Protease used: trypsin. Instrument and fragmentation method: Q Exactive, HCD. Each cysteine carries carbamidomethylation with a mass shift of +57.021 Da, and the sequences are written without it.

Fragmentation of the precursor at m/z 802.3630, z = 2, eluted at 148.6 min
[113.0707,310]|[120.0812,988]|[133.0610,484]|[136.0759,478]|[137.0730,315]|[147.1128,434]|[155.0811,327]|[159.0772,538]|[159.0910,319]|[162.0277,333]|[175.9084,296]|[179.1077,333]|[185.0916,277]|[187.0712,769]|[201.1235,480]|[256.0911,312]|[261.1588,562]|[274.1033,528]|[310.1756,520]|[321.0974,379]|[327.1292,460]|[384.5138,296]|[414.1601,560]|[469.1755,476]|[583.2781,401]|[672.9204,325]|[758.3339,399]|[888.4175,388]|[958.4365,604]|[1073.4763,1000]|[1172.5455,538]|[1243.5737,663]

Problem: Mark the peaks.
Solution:
y1 +K: 147.1128
y2 +Y: 310.1756
y6: 758.3339
y9 +DSL: 1073.4763
y10 +V: 1172.5455
y11 +A: 1243.5737
b2 +DA: 187.0712
b3 +S: 274.1033
b3-H2O: 256.0911
b5-H2O: 414.1601
a2: 159.0772
int. SL: 201.1235
imm(F): 120.0812
imm(Y): 136.0759

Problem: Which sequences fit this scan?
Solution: {"DASSAVDSLGEDFYK": "near certain, 99%"}